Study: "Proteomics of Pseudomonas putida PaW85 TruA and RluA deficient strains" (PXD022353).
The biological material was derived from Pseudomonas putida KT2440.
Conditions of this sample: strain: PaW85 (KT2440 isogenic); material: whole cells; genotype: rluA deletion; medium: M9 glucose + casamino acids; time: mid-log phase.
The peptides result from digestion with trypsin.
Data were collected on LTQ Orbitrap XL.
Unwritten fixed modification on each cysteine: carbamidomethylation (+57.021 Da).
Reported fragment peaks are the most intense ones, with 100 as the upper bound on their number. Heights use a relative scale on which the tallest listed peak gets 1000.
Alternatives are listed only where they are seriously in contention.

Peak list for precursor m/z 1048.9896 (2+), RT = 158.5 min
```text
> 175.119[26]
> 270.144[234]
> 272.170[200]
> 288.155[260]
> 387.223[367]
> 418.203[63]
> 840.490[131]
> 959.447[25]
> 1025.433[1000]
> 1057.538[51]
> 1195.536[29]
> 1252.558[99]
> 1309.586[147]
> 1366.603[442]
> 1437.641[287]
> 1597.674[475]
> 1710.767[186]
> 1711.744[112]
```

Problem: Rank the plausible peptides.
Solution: SSIVICAGGGGIPTMYDENR - 99%

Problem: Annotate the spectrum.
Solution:
| m/z | ion |
|---|---|
| 175.119 | y1 |
| 270.144 | b3-H2O |
| 288.155 | b3 |
| 387.223 | b4 |
| 418.203 | y3 |
| 1025.433 | y8 |
| 1195.536 | y10 |
| 1252.558 | y11 |
| 1309.586 | y12 |
| 1366.603 | y13 |
| 1437.641 | y14 |
| 1597.674 | y15 |
| 1710.767 | y16 |

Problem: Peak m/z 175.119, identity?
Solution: Identity of m/z 175.119: y1 - the last residue (R), charge 1+.

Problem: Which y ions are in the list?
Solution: y1, y3, y8, y10, y11, y12, y13, y14, y15 and y16.

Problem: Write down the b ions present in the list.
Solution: b3 and b4.

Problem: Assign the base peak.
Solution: The peak at m/z 1025.433 is y8: the last 8 residues (PTMYDENR), charge 1+.